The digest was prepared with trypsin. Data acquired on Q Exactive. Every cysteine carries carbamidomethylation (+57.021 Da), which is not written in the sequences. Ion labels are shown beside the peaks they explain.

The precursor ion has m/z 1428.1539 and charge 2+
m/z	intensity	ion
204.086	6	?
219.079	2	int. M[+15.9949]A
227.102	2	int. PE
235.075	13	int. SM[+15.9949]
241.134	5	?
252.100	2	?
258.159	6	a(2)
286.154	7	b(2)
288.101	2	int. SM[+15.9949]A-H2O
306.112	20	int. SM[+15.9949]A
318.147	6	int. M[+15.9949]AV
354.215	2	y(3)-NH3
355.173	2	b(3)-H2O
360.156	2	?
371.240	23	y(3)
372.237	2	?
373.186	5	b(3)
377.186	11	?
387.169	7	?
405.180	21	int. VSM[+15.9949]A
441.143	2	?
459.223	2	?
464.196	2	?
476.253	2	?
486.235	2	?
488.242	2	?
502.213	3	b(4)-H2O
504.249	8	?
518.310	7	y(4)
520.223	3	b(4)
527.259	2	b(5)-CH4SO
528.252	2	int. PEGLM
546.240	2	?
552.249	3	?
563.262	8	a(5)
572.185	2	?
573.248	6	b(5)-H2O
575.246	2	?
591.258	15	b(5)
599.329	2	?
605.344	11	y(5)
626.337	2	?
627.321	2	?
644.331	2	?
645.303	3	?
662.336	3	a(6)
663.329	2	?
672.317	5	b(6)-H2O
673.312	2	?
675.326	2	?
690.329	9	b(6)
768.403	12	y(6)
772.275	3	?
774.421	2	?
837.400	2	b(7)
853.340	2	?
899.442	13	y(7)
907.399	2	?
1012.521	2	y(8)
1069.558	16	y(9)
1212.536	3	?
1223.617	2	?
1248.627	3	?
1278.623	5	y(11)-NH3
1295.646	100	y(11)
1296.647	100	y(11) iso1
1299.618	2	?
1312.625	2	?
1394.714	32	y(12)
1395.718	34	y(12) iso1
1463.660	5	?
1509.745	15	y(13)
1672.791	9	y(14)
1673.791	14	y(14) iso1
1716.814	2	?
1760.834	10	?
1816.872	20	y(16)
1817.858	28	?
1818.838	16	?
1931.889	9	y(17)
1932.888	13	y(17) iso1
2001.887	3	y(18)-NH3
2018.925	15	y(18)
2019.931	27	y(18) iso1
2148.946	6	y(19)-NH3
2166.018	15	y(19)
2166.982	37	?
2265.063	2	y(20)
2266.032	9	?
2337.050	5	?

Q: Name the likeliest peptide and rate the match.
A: {"WVSM[+15.9949]AVFSDGSYDVPEGLMYSFPVR": "very high"}

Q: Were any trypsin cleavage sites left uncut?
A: The peptide contains none.

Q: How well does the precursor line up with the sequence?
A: Theoretical m/z = 1428.1564, thus error = -1.7 ppm.